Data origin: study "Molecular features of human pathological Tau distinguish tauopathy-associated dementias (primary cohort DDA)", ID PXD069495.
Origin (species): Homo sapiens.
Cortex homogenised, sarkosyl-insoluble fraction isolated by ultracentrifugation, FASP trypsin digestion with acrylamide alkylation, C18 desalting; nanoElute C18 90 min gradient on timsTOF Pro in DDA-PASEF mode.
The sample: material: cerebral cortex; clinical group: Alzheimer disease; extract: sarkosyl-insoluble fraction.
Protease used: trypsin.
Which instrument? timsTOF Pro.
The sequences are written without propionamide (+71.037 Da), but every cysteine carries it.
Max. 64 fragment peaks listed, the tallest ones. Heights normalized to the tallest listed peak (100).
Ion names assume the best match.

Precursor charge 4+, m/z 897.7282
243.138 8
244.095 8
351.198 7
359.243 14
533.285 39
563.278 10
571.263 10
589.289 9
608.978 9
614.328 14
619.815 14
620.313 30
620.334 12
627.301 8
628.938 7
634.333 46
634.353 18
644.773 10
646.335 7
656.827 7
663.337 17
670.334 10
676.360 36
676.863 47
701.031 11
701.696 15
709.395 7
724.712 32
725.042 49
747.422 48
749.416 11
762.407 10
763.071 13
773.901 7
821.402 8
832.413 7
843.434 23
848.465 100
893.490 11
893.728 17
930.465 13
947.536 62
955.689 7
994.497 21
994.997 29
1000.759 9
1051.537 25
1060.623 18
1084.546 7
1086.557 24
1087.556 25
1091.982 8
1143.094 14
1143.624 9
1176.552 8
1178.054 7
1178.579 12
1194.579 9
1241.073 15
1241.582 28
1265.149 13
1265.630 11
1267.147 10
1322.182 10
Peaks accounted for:
359.243  y3
533.285  y4
634.333  y5
747.422  y6
848.465  y7
947.536  y8
1060.623  y9
563.278  b10++
619.815  b11++
676.360  b12++
620.313  b17+++
994.497  b18++
663.337  b18+++
701.031  b19+++
1086.557  b20++
724.712  b20+++
1143.094  b21++
762.407  b21+++
843.434  b23+++
244.095  int. NE
627.301  int. PSEELA
676.863  b12++ isotope
725.042  b20+++ isotope
994.997  b18++ isotope
Peptide matches:
* SGNTFRPEVHLLPPPSEELALNELVTLTCLAR	good
Formula: C159H259N43O49S
Calculated monoisotopic mass: 3586.8818 Da
Precursor mass error: +0.5 ppm
Bonds covered: 15 of 31
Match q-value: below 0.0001
Precursor neutral mass: 3586.884 Da
Order taken from the database: S1-H10, P13-E17, N22-E23, L30-R32